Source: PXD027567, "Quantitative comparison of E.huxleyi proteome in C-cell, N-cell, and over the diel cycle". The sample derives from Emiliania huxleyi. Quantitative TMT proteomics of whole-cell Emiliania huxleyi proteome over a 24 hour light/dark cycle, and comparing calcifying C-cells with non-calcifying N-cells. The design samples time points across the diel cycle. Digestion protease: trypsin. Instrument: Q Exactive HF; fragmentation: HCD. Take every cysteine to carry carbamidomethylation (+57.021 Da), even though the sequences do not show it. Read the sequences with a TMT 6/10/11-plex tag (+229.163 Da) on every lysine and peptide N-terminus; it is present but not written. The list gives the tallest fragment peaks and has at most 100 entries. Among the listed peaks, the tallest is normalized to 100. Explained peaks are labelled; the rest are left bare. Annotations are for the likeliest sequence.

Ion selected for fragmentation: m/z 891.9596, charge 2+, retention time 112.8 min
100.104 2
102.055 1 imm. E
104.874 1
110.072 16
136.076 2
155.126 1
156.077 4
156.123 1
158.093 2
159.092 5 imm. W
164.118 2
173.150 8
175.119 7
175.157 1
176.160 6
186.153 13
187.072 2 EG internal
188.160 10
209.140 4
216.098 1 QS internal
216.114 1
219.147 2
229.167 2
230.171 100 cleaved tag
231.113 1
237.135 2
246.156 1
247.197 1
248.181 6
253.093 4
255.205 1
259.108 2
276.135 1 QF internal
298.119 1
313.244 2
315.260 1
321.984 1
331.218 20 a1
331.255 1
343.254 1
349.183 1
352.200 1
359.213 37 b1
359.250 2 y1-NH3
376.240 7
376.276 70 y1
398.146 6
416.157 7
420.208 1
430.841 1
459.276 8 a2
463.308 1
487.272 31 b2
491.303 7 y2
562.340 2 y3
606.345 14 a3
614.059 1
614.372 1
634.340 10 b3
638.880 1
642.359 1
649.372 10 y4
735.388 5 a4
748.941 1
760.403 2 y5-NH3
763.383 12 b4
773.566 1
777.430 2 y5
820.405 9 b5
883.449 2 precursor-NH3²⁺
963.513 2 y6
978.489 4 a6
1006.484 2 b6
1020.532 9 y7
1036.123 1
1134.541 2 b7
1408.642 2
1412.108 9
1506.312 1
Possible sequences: {"EQFEGWQSADK": "confident, 99%"}
PTMs: only the fixed ones | Calculated monoisotopic mass: 1781.8990 Da | Precursor mass error: +3.2 ppm | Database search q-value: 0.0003 | Protein: Light harvesting protein (Lhcf46_1, R1DB89) | Position in protein: 184-194 | Precursor neutral mass: 1781.905 Da